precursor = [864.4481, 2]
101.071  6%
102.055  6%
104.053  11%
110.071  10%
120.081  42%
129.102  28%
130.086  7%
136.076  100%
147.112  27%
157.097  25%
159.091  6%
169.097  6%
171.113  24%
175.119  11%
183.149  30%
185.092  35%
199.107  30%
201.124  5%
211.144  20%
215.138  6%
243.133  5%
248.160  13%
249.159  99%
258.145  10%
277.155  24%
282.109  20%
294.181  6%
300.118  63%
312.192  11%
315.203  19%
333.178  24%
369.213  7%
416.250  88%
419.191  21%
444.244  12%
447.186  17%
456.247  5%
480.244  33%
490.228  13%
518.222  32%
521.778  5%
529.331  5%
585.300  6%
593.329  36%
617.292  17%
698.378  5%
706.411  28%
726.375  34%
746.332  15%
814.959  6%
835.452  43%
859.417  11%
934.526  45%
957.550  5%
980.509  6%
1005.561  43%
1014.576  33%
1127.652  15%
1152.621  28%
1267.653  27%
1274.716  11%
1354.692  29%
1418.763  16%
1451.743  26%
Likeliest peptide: IYPSDFAVEILFGEK (confidence 0.99)
Modifications: none; Calculated monoisotopic mass: 1726.8818 Da; Error: -0.1 ppm; Bonds covered: 12 of 14; From protein: Putative tyrosine-protein phosphatase TPTE (TPTE, P56180); Location: 526-540; Precursor neutral mass: 1726.882 Da
Fragment ions: 102.055 imm(E), 120.081 imm(F), 129.102 y1-H2O, 130.086 y1-NH3, 136.076 imm(Y), 147.112 y1, 157.097 internal PS-CO, 171.113 internal AV, 185.092 internal PS, 215.138 internal EI-CO, 243.133 internal EI, 249.159 a2, 258.145 y2-H2O, 277.155 b2, 282.109 internal PSD-H2O, 300.118 internal PSD, 333.178 y3, 447.186 internal PSDF, 480.244 y4, 518.222 internal PSDFA, 593.329 y5, 617.292 internal PSDFAV, 706.411 y6, 726.375 y13(2+), 835.452 y7, 934.526 y8, 1005.561 y9, 1152.621 y10, 1267.653 y11, 1354.692 y12, 1451.743 y13

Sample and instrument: The sample was prepared from Homo sapiens. Experimental condition: material: ejaculated spermatozoa. The peptides come from proteins digested with trypsin. Fragmentation technique: HCD.